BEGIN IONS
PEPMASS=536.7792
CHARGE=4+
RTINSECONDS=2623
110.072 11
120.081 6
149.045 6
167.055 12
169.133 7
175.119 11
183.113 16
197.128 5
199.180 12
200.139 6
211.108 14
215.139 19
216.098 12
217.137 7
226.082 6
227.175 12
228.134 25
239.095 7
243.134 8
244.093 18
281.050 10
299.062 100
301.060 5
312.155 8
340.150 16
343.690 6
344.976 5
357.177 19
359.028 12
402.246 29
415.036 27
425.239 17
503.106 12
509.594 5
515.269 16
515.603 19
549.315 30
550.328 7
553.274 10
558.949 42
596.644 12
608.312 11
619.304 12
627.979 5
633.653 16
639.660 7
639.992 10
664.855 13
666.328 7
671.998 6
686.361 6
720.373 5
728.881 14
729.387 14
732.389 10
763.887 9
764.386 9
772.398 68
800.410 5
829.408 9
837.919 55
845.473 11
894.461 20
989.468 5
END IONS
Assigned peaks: {"175.119": "y1", "402.246": "y4", "549.315": "y5", "343.690": "y6^2", "800.410": "y7", "608.312": "y10^2", "664.855": "y11^2", "728.881": "y12^2", "772.398": "y13^2", "515.269": "y13^3", "837.919": "y14^2", "558.949": "y14^3", "894.461": "y15^2", "596.644": "y15^3", "639.660": "y16^3", "228.134": "b2", "357.177": "b3", "720.373": "y12-NH3^2", "763.887": "y13-NH3^2", "829.408": "y14-NH3^2", "211.108": "b2-NH3", "340.150": "b3-NH3", "200.139": "a2", "215.139": "int. EL-CO", "216.098": "int. SQ", "226.082": "int. NE-H2O", "243.134": "int. EL", "244.093": "int. NE", "110.072": "imm. H", "120.081": "imm. F", "515.603": "y13^3+i", "639.992": "y16^3+i", "729.387": "y12^2+i", "764.386": "y13-NH3^2+i"}
Candidates:
1) LNELMSQIRMQNHFGAVR [high, 99%]
Mods: none
Elemental formula: C91H150N30O26S2
Explained intensity: 60%
Cleavages seen: 12 of 17
Protein match: Nucleoporin p54 (NUP54, Q7Z3B4)
Position in protein: 431-448
Measured neutral mass: 2143.088 Da

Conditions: Taxonomy: Homo sapiens. The protease used was trypsin. The fragments were produced by HCD.